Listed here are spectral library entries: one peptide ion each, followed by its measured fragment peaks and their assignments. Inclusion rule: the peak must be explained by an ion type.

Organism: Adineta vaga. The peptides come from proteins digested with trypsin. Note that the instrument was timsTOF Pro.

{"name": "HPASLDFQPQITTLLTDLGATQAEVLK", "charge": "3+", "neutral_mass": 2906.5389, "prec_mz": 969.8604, "ms2": [[339.2031, 119, "internal PQI"], [359.2677, 116, "y3+"], [384.6852, 126, "b7++"], [552.2714, 160, "b10-H2O++"], [559.3433, 106, "y5+"], [561.2722, 140, "b10++"], [561.7749, 154, "b10++ isotope"], [617.8140, 349, "b11++"], [687.4052, 116, "y6+"], [709.8615, 330, "b13-H2O++"], [710.3615, 373, "b13-H2O++ isotope"], [766.3960, 157, "b14-H2O++"], [766.8983, 195, "b14-NH3++"], [768.3648, 404, "b7+"], [788.4521, 514, "y7+"], [831.9439, 182, "b15++"], [859.4904, 212, "y8+"], [896.4243, 999, "b8+"], [916.5093, 933, "y9+"], [964.1796, 103, "precursor-NH3+++"], [1006.5693, 136, "y19++"], [1029.5959, 135, "y10+"], [1121.5221, 125, "b10+"], [1144.6226, 228, "y11+"], [1234.6323, 171, "b11+"], [1245.6692, 243, "y12+"]]}
Confidence: 0.99

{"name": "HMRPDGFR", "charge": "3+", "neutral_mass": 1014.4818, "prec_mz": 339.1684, "ms2": [[269.1100, 66, "b2+"], [270.1101, 109, "internal PDG"], [288.1483, 59, "internal MR"], [305.1608, 75, "y2-NH3+"], [322.1895, 148, "y2+"], [362.1859, 133, "y3-NH3+"], [379.2074, 807, "y3+"], [408.1834, 129, "b3-NH3+"], [417.1798, 87, "internal PDGF"], [439.7197, 412, "y7++"], [476.2256, 82, "y4-H2O+"], [477.2154, 144, "y4-NH3+"], [494.2366, 550, "y4+"], [500.2269, 405, "internal MRPD"], [573.2783, 105, "y5-H2O+"], [574.2701, 147, "y5-NH3+"], [591.2908, 999, "y5+"], [730.3638, 74, "y6-NH3+"]]}
Confidence: 0.99

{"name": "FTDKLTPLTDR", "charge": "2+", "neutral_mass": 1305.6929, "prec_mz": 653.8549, "ms2": [[244.1318, 72, "internal DK"], [345.1778, 107, "b6-NH3++"], [346.1429, 79, "b3-H2O+"], [357.2140, 63, "internal DKL"], [472.2853, 115, "y8++"], [492.2454, 153, "b4+"], [529.8011, 154, "y9++"], [577.3387, 54, "a5+"], [580.3218, 145, "y10++"], [584.3058, 108, "y5-NH3+"], [587.3177, 258, "b5-H2O+"], [601.3303, 901, "y5+"], [605.3299, 376, "b5+"], [644.8490, 244, "precursor-H2O++"], [688.3658, 137, "b6-H2O+"], [702.3764, 999, "y6+"], [706.3781, 249, "b6+"], [815.4627, 942, "y7+"], [943.5560, 170, "y8+"], [1058.5757, 224, "y9+"]]}
Confidence: 0.99